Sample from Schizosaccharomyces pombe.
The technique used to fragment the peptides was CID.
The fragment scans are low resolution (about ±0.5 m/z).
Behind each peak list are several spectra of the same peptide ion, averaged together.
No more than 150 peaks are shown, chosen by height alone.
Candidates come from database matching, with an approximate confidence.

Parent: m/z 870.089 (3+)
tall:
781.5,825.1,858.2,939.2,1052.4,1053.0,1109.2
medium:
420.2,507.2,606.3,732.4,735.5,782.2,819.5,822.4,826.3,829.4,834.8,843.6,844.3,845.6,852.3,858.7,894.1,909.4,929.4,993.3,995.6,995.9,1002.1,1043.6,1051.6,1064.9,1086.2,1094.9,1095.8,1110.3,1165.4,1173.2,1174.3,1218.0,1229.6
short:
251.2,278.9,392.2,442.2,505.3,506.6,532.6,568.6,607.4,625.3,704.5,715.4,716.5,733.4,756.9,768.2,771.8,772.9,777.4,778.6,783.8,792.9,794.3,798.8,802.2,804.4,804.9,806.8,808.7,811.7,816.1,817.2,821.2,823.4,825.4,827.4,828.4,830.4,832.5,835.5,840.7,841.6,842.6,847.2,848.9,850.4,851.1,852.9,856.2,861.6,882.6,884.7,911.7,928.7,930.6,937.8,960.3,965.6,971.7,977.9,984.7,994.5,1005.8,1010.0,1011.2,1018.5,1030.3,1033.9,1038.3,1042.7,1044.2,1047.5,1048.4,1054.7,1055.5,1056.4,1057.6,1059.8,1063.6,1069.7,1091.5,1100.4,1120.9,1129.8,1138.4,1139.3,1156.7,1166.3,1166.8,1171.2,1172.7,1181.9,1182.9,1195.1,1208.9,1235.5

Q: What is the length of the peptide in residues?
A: 24 residues long.

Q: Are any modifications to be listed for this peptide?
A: No, none.

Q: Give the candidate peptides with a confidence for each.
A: DYLINLIDSPGHVDFSSEVSSASR (confidence 99%)

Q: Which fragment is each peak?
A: 251.2 is a2; 392.2 is b3; 420.2 is y4; 505.3 is b4; 507.2 is y5; 606.3 is y6; 607.4 is y6 isotope; 704.5 is y13++; 715.4 is b6-NH3; 716.5 is b6-NH3 isotope; 732.4 is b6; 733.4 is b6 isotope; 735.5 is y7; 781.5 is y15++; 804.4 is y8-H2O; 822.4 is y8; 823.4 is y8 isotope; 825.1 is y16++; 845.6 is b7; 850.4 is b15++; 882.6 is y17++; 894.1 is b16++; 909.4 is y9; 939.2 is y18++; 995.6 is y19++; 1002.1 is b18++; 1047.5 is b9; 1048.4 is b9 isotope; 1051.6 is b19++; 1052.4 is y20++; 1056.4 is y10; 1057.6 is y10 isotope; 1094.9 is b20++; 1109.2 is y21++

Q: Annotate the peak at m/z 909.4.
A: The signal at m/z 909.4 corresponds to y9, namely the last 9 residues (SSEVSSASR), charge 1+.

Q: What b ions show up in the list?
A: b3, b4, b6, b7, b9, b15, b16, b18, b19 and b20.

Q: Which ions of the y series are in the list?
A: y4, y5, y6, y7, y8, y9, y10, y13, y15, y16, y17, y18, y19, y20 and y21.